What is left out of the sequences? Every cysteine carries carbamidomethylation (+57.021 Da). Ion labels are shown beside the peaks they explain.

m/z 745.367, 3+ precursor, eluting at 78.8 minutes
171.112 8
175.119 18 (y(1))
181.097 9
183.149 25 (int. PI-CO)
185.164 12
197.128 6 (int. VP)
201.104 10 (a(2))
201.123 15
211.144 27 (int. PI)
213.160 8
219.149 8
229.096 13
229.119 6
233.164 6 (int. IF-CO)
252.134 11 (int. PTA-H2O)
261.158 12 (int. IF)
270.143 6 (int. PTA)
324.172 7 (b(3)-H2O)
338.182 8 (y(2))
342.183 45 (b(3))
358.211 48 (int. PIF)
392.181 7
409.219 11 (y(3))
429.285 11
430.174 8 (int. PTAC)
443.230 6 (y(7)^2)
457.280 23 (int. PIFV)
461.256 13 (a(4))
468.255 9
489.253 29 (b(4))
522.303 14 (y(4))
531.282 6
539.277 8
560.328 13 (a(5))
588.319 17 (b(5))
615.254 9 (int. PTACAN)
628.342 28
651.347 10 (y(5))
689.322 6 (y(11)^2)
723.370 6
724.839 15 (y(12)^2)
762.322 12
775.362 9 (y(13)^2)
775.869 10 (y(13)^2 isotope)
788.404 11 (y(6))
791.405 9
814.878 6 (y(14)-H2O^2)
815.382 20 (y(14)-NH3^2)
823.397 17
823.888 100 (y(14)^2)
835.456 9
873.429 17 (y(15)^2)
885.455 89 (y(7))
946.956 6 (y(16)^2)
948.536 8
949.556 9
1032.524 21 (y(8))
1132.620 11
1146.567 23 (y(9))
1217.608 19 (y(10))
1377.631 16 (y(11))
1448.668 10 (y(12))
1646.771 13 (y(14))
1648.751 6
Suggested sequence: MPIFVPTACANFPHELAYR
Probability correct: 0.99
Competing matches: none
Calculated mass: 2233.0813 Da
Protein match: Epoxide hydrolase (EH1, B3U0E6)
Organism: Nasonia vitripennis
Residues the ladder does not order: M1-I3

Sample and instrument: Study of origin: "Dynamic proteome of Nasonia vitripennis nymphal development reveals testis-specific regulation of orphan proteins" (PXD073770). Derived from Nasonia vitripennis. The sample was digested using trypsin. The instrument in this experiment was Q Exactive HF.